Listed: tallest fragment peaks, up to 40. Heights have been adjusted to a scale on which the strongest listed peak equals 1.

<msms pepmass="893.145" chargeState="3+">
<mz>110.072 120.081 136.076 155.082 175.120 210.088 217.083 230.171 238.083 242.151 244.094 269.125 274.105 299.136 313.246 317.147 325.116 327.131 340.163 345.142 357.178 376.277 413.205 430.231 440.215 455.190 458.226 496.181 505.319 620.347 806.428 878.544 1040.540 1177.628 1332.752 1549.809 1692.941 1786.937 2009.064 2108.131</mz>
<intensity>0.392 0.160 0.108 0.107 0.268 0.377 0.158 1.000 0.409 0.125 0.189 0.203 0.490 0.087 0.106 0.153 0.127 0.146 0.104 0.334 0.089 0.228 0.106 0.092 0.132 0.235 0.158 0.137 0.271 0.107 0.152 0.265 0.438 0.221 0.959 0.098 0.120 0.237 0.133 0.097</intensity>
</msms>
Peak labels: 110.072 imm. H, 120.081 imm. F, 217.083 b2, 230.171 cleaved tag, 242.151 internal GAL, 244.094 internal DGA, 274.105 b3, 317.147 a4, 327.131 b4-18, 345.142 b4, 357.178 internal DGAL, 376.277 y1, 430.231 a5, 440.215 b5-18, 458.226 b5, 505.319 y2, 620.347 y3, 806.428 y4, 1040.540 y6
Interpretation: TDGALLVNAMFFK(tmt)PHWDEK(tmt)
Confidence in the match: high
Mods: a TMT 6/10/11-plex tag on K13 and a TMT 6/10/11-plex tag on K19
Chemical formula: C119[13C]8H191N27[15N]2O32S
Calculated monoisotopic mass: 2676.4140 Da
Explained intensity: 52%
Backbone bonds with an ion: 9 of 18
Taxon: Homo sapiens
Neutral mass: 2676.413 Da

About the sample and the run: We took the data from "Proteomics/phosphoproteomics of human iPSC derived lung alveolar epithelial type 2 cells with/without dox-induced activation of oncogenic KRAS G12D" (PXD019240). The sample material stems from Homo sapiens. The sample: strain: iPSC line with NKX2-1 GFP and SFTPC tdTomato reporters; material: iPSC-derived alveolar epithelial type 2 cells; genotype: doxycycline-inducible KRAS G12D in AAVS1; extract: whole proteome; tmt mix: doxycycline vs vehicle. The proteins had been digested by trypsin. The instrument was Q Exactive HF-X. Multiply charged fragments may be listed at their singly charged m/z, since the data were charge-deconvoluted.